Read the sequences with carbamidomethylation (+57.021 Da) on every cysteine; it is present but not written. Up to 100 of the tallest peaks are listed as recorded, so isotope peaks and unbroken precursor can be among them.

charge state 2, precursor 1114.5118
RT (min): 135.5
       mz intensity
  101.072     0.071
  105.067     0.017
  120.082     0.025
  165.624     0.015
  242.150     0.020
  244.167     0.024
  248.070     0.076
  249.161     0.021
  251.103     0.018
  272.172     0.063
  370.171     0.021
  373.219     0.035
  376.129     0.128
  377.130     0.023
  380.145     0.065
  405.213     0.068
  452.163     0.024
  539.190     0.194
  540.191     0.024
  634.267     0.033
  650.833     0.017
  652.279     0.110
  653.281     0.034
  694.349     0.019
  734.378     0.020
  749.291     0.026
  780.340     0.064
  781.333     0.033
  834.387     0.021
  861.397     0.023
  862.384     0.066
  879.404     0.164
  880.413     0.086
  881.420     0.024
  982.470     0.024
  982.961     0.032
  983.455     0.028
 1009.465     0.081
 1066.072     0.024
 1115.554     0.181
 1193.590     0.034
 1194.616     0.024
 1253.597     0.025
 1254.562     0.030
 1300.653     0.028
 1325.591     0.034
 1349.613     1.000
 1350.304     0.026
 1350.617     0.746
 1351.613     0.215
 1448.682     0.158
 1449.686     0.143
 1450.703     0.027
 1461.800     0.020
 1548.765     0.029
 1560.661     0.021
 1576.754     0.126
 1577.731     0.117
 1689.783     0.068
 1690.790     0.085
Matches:
1. SCQYLQVPQDEWTGYTPR, 0.99
Mods: only the fixed ones | Intensity explained: 77% | Organism: Homo sapiens | Observed mass: 2227.009 Da
Annotated peaks:
* 272.172 = y2
* 373.219 = y3
* 694.349 = y6
* 1009.465 = y8
* 1349.613 = y11
* 1448.682 = y12
* 1576.754 = y13
* 248.070 = b2
* 376.129 = b3
* 539.190 = b4
* 652.279 = b5
* 780.340 = b6
* 879.404 = b7
* 982.470 = y16-NH3^2+
* 634.267 = b5-H2O
* 861.397 = b7-H2O
* 862.384 = b7-NH3
* 242.150 = LQ internal
* 405.213 = QYL internal
* 452.163 = CQY internal
* 101.072 = imm Q
* 377.130 = b3 M+1
* 540.191 = b4 M+1
* 653.281 = b5 M+1
* 880.413 = b7 M+1
* 881.420 = b7 M+2
* 1350.617 = y11 M+1
* 1351.613 = y11 M+2
* 1449.686 = y12 M+1

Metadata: Sampled organism(s): Homo sapiens. Clinical breast cancer samples from patients without and with lymph node involvement were profiled by quantitative proteomics to compare primary tumors, lymph node metastases and healthy breast tissue. Each sample was spiked with a super-SILAC mix of breast cancer cell lines as an internal standard. A separate validation cohort and single-shot runs were also measured, along with runs of cell lines. The sample: material: cell line. The peptides result from digestion with trypsin. The technique used to fragment the peptides was HCD.